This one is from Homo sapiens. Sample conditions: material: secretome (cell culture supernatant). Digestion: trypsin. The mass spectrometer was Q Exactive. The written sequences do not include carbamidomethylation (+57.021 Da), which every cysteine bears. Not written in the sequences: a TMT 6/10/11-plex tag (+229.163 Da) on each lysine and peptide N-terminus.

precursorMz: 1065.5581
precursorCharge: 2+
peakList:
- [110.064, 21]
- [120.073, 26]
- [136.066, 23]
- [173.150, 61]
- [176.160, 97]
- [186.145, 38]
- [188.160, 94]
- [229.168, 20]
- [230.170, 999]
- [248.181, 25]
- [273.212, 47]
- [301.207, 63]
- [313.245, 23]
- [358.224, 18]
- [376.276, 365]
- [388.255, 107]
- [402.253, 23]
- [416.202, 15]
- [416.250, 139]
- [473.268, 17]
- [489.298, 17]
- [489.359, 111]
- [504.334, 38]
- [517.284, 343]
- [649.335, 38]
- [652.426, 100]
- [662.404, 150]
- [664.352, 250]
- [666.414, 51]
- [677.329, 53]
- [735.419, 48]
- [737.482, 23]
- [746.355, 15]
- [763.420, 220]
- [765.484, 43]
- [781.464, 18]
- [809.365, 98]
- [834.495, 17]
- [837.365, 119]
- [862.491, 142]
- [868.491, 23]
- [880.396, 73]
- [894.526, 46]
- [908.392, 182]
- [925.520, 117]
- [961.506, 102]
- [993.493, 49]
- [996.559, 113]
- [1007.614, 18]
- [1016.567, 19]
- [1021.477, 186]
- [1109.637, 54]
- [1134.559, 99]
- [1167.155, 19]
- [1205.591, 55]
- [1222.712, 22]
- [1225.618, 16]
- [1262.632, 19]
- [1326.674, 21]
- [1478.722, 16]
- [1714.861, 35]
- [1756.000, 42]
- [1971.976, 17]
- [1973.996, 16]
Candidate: WTCCALLAGSEYLK, probability 0.99
Modified residues: only the fixed ones | Molecular formula: C90[13C]8H154N20[15N]2O26S2 | Error: -1.8 ppm | Share of listed intensity explained: 57% | Backbone bonds with an ion: 12 of 13 | Taxon: Homo sapiens | Observed mass: 2129.102 Da | Residues whose order the peaks leave open: T2-C3
Explained peaks: 376.28 = y1, 489.36 = y2, 652.43 = y3, 781.46 = y4, 868.49 = y5, 925.52 = y6, 996.56 = y7, 1109.64 = y8, 1222.71 = y9, 1714.86 = y13, 416.25 = b1, 677.33 = b3, 837.37 = b4, 908.39 = b5, 1021.48 = b6, 1134.56 = b7, 1205.59 = b8, 1262.63 = b9, 388.26 = a1, 489.30 = a2, 649.34 = a3, 809.37 = a4, 880.40 = a5, 230.17 = intact tag